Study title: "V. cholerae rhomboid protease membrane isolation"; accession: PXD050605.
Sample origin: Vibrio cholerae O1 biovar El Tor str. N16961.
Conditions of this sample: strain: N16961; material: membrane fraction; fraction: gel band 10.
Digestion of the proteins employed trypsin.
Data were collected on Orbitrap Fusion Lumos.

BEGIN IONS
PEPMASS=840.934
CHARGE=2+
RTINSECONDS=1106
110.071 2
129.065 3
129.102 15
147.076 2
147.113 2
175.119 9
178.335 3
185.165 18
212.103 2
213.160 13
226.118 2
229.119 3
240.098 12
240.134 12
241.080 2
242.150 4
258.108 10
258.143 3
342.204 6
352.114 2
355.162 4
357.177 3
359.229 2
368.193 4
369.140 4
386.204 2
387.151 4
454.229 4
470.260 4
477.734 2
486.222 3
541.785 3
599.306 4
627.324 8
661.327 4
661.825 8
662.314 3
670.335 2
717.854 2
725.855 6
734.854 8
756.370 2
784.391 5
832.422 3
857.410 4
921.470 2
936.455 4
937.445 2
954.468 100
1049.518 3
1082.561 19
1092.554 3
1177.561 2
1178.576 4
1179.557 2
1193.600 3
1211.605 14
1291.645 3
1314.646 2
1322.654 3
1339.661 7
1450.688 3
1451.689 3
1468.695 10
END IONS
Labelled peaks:
175.119 y1 +R
627.324 y5
756.370 y6 +E
857.410 y7 +T
954.468 y8 +P
477.734 y8^2
1082.561 y9 +K
541.785 y9^2
1211.605 y10 +E
1339.661 y11 +Q
670.335 y11^2
1468.695 y12 +E
734.854 y12^2
784.391 y13^2 +V
213.160 b2 +IV
342.204 b3 +E
470.260 b4 +Q
599.306 b5 +E
936.455 y8-H2O
937.445 y8-NH3
1193.600 y10-H2O
661.327 y11-H2O^2
661.825 y11-NH3^2
1450.688 y12-H2O
1451.689 y12-NH3
725.855 y12-H2O^2
185.165 a2
832.422 prec-NH3^2
229.119 internal VE
240.098 internal EQ-H2O
240.134 internal EK-H2O
258.108 internal EQ
258.143 internal EK
357.177 internal VEQ
368.193 internal QEK-H2O
369.140 internal EQE-H2O
386.204 internal QEK
387.151 internal EQE
486.222 internal VEQE
Interpretation: IVEQEKPTESFFAR
Match probability: 99%
PTMs: none | Elemental formula: C76H117N19O24 | Share of listed intensity explained: 81% | Bond coverage: 10 of 13 | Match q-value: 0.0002 | From protein: Signal recognition particle receptor FtsY (ftsY, Q9KVJ6) | Residues: 78-91 | Taxon: Vibrio cholerae | Measured neutral mass: 1679.853 Da | Residues the ladder does not order: S10-A13